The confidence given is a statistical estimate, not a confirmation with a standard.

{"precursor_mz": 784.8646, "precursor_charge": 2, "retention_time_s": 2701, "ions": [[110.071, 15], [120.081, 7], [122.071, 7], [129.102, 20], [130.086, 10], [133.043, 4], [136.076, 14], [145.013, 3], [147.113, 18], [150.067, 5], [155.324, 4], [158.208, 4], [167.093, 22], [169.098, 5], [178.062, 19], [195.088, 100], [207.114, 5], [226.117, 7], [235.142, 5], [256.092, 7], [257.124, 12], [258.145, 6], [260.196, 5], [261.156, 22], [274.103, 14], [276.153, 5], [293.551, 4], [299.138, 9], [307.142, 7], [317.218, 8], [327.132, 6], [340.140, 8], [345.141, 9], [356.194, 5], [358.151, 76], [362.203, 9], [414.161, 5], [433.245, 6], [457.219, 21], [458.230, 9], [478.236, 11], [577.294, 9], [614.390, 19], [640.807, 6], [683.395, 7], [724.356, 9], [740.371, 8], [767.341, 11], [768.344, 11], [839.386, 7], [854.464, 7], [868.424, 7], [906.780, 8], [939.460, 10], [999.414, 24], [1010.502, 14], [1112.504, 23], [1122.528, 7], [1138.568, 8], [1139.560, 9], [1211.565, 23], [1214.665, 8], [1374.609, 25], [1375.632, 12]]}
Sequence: GHYVLC[+57.0215]DFGSATNK
Estimated confidence: 99%
PTMs: carbamidomethylation on C6 | Mass error: +3.6 ppm | Share of listed intensity explained: 55% | Protein's organism: Mus musculus | Measured neutral mass: 1567.715 Da | Residues whose order the peaks leave open: G1-H2, G9-S10
Peak identities:
H immonium	110.071
F immonium	120.081
y1-H2O	129.102
y1-NH3	130.086
C(cam) immonium	133.043
Y immonium	136.076
y1	147.113
a2	167.093
b2	195.088
y2	261.156
b3-H2O	340.140
b3	358.151
y3	362.203
y4	433.245
b4	457.219
y6	577.294
y7	724.356
y8	839.386
y9	999.414
y10	1112.504
y11	1211.565

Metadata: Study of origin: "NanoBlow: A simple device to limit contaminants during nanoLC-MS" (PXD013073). Source organism: Mus musculus. Sample conditions: material: brain tryptic digest; dose: 100 ng peptide injected. The digesting enzyme was trypsin. Peptides were fragmented with HCD and the spectra were recorded on Q Exactive.